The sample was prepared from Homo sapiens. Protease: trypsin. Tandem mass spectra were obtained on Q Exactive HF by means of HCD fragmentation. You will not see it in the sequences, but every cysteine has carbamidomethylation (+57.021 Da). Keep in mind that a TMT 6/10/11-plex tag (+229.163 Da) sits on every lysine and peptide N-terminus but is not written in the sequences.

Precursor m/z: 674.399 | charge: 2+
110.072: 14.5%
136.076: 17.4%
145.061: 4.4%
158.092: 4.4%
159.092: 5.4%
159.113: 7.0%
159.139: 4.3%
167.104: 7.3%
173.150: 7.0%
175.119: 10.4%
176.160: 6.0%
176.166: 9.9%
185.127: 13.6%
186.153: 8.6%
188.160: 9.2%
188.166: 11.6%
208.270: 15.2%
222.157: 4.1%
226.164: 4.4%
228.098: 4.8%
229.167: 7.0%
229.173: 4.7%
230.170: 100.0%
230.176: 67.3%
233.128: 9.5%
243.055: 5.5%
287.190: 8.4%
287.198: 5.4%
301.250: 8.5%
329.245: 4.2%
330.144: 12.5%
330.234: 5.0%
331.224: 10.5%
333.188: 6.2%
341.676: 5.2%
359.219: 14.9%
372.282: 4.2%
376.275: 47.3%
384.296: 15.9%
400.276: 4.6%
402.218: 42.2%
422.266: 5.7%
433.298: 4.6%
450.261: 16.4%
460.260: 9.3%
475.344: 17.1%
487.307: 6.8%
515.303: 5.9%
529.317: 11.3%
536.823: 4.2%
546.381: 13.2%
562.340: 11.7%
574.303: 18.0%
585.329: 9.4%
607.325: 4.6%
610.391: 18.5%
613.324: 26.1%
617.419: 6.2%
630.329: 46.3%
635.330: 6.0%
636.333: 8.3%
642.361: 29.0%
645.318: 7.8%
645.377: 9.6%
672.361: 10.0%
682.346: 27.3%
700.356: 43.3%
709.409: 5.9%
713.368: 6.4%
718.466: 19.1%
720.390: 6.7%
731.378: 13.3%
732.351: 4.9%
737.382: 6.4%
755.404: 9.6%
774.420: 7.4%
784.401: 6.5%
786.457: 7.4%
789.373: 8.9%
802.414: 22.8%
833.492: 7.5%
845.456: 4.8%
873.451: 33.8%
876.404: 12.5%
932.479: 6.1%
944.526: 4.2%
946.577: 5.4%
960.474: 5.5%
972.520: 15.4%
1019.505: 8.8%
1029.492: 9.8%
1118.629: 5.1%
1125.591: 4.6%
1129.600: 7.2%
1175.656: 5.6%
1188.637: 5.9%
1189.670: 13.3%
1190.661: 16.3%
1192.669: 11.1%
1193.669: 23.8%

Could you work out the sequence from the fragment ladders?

Neutral precursor mass: 1346.783 Da, from m/z 674.399 at charge 2+.

Reading the y ions from the C-terminus, with water plus a proton (19.018) as the start:
y1 376.275: +357.257 = K(+229.16)
y2 475.344: +99.069 = V
y3 546.381: +71.037 = A
y4 617.419: +71.038 = A
y5 718.466: +101.047 = T
y6 833.492: +115.026 = D
y7 946.577: +113.085 = L/I
Delta (MH+ - last y): 401.21 = a gap that fits D + G, after taking off the terminal +229.16 (order open)

Start at 1.007 (a proton) and follow the b series from the N-terminus:
b1 287.190: +286.183 = G with the terminal +229.16
b2 402.218: +115.028 = D
b3 515.303: +113.085 = L/I
b4 630.329: +115.026 = D
b5 731.378: +101.049 = T
b6 802.414: +71.036 = A
b7 873.451: +71.037 = A
b8 972.520: +99.069 = V
Last b ion to whole peptide (MH+, less water): 357.26 = K(+229.16)

Match: GDLDTAAVK, calculated mass 1346.781 Da. Telling L from I takes more than these masses.

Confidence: 99%
What each peak is: 230.170: intact tag, 287.190: b1, 376.275: y1, 402.218: b2, 475.344: y2, 487.307: a3, 515.303: b3, 546.381: y3, 617.419: y4, 630.329: b4, 713.368: b5-H2O, 718.466: y5, 731.378: b5, 774.420: a6, 784.401: b6-H2O, 802.414: b6, 833.492: y6, 845.456: a7, 873.451: b7, 944.526: a8, 946.577: y7, 972.520: b8